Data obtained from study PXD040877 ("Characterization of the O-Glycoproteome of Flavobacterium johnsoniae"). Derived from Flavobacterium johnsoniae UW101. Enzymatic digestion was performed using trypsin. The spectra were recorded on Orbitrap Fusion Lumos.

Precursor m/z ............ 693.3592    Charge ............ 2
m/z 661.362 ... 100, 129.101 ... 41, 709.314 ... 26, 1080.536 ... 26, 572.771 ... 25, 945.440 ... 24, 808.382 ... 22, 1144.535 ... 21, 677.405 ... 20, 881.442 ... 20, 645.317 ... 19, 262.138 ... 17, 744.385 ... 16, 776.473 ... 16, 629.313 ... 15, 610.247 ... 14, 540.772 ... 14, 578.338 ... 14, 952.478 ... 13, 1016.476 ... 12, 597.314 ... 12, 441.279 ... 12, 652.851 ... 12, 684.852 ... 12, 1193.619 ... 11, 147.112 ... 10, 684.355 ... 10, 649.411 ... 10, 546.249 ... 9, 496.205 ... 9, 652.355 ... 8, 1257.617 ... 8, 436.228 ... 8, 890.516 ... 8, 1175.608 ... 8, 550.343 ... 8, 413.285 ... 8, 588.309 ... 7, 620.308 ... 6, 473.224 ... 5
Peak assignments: 147.112 y1 +K, 262.138 y2 +D, 496.205 y4 +SM(+15.99), 610.247 y5 +N, 709.314 y6 +V, 808.382 y7 +V, 945.440 y8 +H, 473.224 y8++, 1016.476 y9 +A, 1144.535 y11 +GA, 572.771 y11++, 1257.617 y12 +L, 629.313 y12++, 441.279 b5, 578.338 b6 +H, 677.405 b7 +V, 776.473 b8 +V, 890.516 b9 +N, 620.308 b12++ +SM(+15.99)D, 129.101 y1-H2O, 546.249 y5-CH4SO, 645.317 y6-CH4SO, 744.385 y7-CH4SO, 881.442 y8-CH4SO, 952.478 y9-CH4SO, 1080.536 y11-CH4SO, 540.772 y11-CH4SO++, 1193.619 y12-CH4SO, 597.314 y12-CH4SO++, 1175.608 b12-CH4SO, 413.285 a5, 550.343 a6, 649.411 a7, 661.362 parent-CH4SO++, 684.355 parent-H2O++, 684.852 parent-NH3++
Best candidate: KLGAAHVVNSM(+15.99)DK
Confidence: high
Modified residues: oxidation on M11
Precursor error: -6.8 ppm
Protein: alcohol dehydrogenase (Fjoh_4167, A5FC99)
Neutral mass: 1384.704 Da
Residues the ladder does not order: G3-A4, S10-M11